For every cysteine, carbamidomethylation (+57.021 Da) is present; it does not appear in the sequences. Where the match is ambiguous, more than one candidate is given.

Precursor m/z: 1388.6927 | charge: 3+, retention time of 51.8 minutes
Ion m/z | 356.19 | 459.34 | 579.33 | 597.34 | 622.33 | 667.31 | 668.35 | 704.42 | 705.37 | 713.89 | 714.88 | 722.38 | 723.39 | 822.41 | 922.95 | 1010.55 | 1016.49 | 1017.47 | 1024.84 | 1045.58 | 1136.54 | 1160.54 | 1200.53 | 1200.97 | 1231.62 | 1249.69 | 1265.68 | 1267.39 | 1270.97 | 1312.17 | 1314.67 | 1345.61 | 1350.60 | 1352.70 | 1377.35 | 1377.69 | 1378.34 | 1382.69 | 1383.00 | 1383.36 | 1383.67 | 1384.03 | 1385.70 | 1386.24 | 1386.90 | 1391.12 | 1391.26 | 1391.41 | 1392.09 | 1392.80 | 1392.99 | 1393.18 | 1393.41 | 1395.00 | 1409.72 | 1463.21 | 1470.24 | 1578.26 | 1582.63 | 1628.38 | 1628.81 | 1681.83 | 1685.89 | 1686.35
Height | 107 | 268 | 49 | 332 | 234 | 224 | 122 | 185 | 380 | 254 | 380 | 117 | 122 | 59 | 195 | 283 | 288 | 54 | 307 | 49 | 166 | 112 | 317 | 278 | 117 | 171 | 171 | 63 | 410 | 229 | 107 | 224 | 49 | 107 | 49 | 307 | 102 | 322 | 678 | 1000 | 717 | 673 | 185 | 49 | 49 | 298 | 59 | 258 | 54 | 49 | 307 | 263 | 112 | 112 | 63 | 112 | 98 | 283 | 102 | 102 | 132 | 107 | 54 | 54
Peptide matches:
1) QNLLQAAGNVGQASGELLQQIGESDTDPHFQDVLMQLAK - 0.90
PTMs: none; Monoisotopic mass: 4163.0593 Da; Explained intensity: 25%; Backbone bonds with an ion: 11 of 38; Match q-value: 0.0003; Precursor neutral mass: 4163.056 Da
Explained peaks: 1383.00 is precursor-17^3+; 705.37 is y12-17^2+; 597.34 is b5; 1382.69 is precursor-18^3+; 1578.26 is y29^2+; 713.89 is y12^2+; 922.95 is y16^2+; 1265.68 is b13; 1136.54 is y20^2+; 722.38 is b7-17; 356.19 is b3; 1352.70 is b14; 1681.83 is b32^2+; 1409.72 is b15; 579.33 is b5-18; 1045.58 is y9

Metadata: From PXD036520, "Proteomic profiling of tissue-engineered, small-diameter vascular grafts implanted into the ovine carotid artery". The sample analysed here came from Ovis aries. The digest was prepared with trypsin. Mass spectrometer: timsTOF Pro.